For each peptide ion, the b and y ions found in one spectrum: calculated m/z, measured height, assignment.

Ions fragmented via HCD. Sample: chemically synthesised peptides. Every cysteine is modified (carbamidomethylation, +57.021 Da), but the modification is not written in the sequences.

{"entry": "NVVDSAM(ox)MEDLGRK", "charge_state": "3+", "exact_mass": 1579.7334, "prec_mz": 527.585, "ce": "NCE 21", "mz_values": [147.113, 214.119, 313.187, 473.319, 498.236, 533.755, 577.271, 634.784, 684.318, 733.853], "intensity_values": [1, 16, 3, 1, 2, 1, 5, 22, 100, 2], "label": ["y1", "b2", "b3", "y4", "y8++", "y9++", "y10++", "y11++", "y12++", "y13++"]}

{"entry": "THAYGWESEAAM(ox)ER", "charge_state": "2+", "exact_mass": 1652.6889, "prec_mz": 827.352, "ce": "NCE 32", "mz_values": [175.119, 239.114, 304.162, 310.151, 451.197, 473.214, 522.234, 530.236, 593.271, 716.315, 722.314, 776.828, 809.346, 845.358, 932.390, 938.388, 1124.468, 1132.469, 1181.489, 1203.506, 1344.552, 1350.542, 1415.590], "intensity_values": [6, 100, 2, 73, 2, 10, 3, 6, 5, 6, 2, 8, 10, 4, 1, 11, 7, 1, 22, 1, 22, 1, 26], "label": ["y1", "b2", "y2", "b3", "y3", "b4", "y4", "b5", "y5", "b6", "y6", "y13++", "y7", "b7", "b8", "y8", "y9", "b10", "y10", "b11", "y11", "b12", "y12"]}

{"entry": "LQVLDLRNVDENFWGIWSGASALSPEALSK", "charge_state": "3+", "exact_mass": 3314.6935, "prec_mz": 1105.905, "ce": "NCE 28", "mz_values": [147.113, 234.145, 242.150, 341.218, 347.229, 418.266, 583.830, 644.361, 648.351, 702.362, 705.373, 731.393, 778.907, 844.477, 900.457, 915.515, 952.557, 956.999, 1002.547, 1050.039, 1051.626, 1073.584, 1093.555, 1130.605, 1166.653, 1217.637, 1236.619, 1295.695, 1317.651, 1336.677, 1403.717, 1409.738, 1431.707, 1516.801, 1556.807, 1573.822, 1742.886, 1799.907], "intensity_values": [12, 22, 54, 25, 13, 20, 5, 100, 6, 7, 14, 77, 21, 48, 72, 52, 7, 5, 60, 14, 17, 18, 9, 61, 19, 65, 5, 17, 9, 5, 50, 21, 8, 7, 26, 21, 8, 9], "label": ["y1", "y2", "b2", "b3", "y3", "y4", "b10++", "y6", "b11++", "y14++", "b12++", "y7", "b13++", "y8", "b15++", "y9", "b8", "b16++", "y10", "b17++", "b9", "y11", "b18++", "y12", "b10", "y13", "b22++", "b11", "y24++", "b24++", "y14", "b12", "y26++", "y15", "b13", "y16", "b14", "b15"]}

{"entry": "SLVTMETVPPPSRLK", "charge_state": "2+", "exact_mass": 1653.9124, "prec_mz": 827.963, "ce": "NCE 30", "mz_values": [147.113, 201.123, 300.192, 397.748, 401.239, 532.280, 600.383, 661.323, 678.371, 697.436, 762.370, 794.488, 893.557, 994.604, 1123.647, 1254.688, 1355.735], "intensity_values": [2, 7, 3, 1, 5, 2, 1, 3, 2, 6, 4, 100, 8, 10, 7, 4, 4], "label": ["y1", "b2", "b3", "y7++", "b4", "b5", "y5", "b6", "y12++", "y6", "b7", "y7", "y8", "y9", "y10", "y11", "y12"]}

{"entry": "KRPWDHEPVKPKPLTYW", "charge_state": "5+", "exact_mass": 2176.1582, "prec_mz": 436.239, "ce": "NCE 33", "mz_values": [143.105, 205.097, 274.145, 284.671, 285.203, 342.185, 349.510, 368.160, 404.224, 410.714, 457.582, 475.236, 500.281, 523.762, 532.632, 568.335, 570.326, 573.296, 604.009, 637.344, 683.362, 685.870, 749.917, 820.421, 904.493, 949.464, 1145.585], "intensity_values": [1, 80, 1, 1, 11, 5, 4, 6, 1, 74, 4, 100, 3, 22, 2, 3, 3, 13, 7, 3, 21, 2, 2, 6, 3, 11, 1], "label": ["b2++", "y1", "b6+++", "b4++", "b2", "b5++", "b8+++", "y2", "y6++", "b6++", "b11+++", "b7++", "b12+++", "b8++", "b13+++", "b4", "b14+++", "b9++", "b15+++", "b10++", "b5", "b11++", "b12++", "b6", "y7", "b7", "b9"]}

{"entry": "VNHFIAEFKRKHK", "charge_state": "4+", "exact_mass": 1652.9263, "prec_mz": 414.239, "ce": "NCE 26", "mz_values": [147.113, 214.119, 249.627, 281.849, 284.172, 306.169, 348.542, 348.735, 351.178, 386.237, 414.896, 422.269, 435.259, 457.595, 480.946, 486.791, 498.246, 503.281, 518.960, 522.309, 568.368, 578.851, 611.330, 652.385, 682.367], "intensity_values": [9, 2, 1, 3, 4, 1, 5, 1, 9, 1, 10, 13, 2, 1, 20, 16, 11, 3, 100, 60, 1, 13, 3, 19, 1], "label": ["y1", "b2", "b4++", "y6+++", "y2", "b5++", "y8+++", "y5++", "b3", "y9+++", "b10+++", "y6++", "y10+++", "b11+++", "y11+++", "y7++", "b4", "b12+++", "y12+++", "y8++", "y4", "y9++", "b5", "y10++", "b6"]}

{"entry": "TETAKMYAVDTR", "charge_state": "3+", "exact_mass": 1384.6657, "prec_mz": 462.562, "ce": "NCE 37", "mz_values": [175.119, 231.098, 276.167, 391.194, 490.262, 492.253, 561.299, 662.318, 724.362, 855.403, 983.498], "intensity_values": [35, 12, 100, 13, 11, 5, 22, 4, 27, 25, 9], "label": ["y1", "b2", "y2", "y3", "y4", "y8++", "y5", "b6", "y6", "y7", "y8"]}

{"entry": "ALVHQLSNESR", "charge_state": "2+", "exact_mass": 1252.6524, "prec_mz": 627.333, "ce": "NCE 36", "mz_values": [175.119, 185.128, 262.151, 421.256, 485.739, 535.273, 549.314, 592.269, 705.353, 833.411, 970.470], "intensity_values": [25, 28, 35, 15, 50, 12, 12, 24, 73, 100, 66], "label": ["y1", "b2", "y2", "b4", "y8++", "y9++", "b5", "y5", "y6", "y7", "y8"]}